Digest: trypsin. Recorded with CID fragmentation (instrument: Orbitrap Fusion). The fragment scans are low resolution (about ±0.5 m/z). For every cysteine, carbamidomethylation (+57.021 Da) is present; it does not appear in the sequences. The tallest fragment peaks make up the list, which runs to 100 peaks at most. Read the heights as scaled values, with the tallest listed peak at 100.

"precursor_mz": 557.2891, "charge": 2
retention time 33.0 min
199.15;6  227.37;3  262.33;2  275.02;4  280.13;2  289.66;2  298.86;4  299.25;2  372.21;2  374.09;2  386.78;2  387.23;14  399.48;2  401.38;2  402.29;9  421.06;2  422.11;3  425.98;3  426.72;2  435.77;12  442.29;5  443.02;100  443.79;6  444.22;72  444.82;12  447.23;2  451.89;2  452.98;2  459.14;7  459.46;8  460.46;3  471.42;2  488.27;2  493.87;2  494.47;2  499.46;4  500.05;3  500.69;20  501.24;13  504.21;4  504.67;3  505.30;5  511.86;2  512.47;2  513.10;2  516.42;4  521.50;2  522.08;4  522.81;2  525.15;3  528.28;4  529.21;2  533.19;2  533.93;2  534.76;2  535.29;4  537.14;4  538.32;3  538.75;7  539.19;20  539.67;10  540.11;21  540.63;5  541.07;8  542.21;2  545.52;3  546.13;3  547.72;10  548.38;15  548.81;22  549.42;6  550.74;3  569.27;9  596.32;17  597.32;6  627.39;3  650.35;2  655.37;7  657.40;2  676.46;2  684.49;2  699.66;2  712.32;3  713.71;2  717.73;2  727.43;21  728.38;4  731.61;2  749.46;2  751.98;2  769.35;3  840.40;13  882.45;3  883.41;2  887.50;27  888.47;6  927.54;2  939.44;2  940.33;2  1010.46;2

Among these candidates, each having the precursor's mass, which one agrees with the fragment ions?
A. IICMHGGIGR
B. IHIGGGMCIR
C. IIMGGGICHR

A = IICMHGGIGR. The matched b and y ions number 15 for A, 4 for B and 7 for C.

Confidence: very high
Explained peaks: 402.29 = y4, 596.32 = y6, 727.43 = y7, 887.50 = y8, 500.69 = y9++, 227.37 = b2, 387.23 = b3, 655.37 = b5, 712.32 = b6, 769.35 = b7, 882.45 = b8, 939.44 = b9, 442.29 = y5-NH3, 199.15 = a2, 627.39 = a5, 548.38 = parent-H2O++, 597.32 = y6 M+1, 728.38 = y7 M+1, 883.41 = b8 M+1, 888.47 = y8 M+1